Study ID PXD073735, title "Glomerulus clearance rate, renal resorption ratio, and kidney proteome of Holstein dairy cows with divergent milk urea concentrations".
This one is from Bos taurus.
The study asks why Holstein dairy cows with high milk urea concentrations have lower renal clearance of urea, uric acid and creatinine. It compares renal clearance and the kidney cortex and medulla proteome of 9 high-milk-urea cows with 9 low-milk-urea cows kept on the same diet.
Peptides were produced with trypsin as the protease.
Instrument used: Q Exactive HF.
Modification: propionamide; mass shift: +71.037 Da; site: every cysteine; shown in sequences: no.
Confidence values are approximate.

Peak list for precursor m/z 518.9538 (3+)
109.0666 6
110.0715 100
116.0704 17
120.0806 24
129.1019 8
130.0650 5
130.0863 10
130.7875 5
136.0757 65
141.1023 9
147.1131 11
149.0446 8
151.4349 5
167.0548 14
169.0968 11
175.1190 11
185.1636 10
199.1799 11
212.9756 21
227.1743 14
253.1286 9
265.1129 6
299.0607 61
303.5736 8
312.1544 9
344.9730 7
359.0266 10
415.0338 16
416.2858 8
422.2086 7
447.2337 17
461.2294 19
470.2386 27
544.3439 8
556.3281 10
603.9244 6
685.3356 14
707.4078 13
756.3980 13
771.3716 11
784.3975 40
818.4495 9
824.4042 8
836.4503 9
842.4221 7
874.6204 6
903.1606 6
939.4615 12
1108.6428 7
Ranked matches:
* LLLDTYEYQGLVK 99%
Monoisotopic mass: 1553.8341 Da | Mass error: +3.5 ppm | Intensity explained: 22% | Bond coverage: 7 of 12 | Precursor neutral mass: 1553.840 Da | Residues the ladder does not order: L3-T5, G10-V12
Fragment ions: 147.1131: y(1) +K, 416.2858: y(4) +GLV, 544.3439: y(5) +Q, 707.4078: y(6) +Y, 836.4503: y(7) +E, 227.1743: b(2) +LL, 556.3281: b(5) +LDT, 129.1019: y(1)-H2O, 130.0863: y(1)-NH3, 199.1799: a(2), 136.0757: immonium Y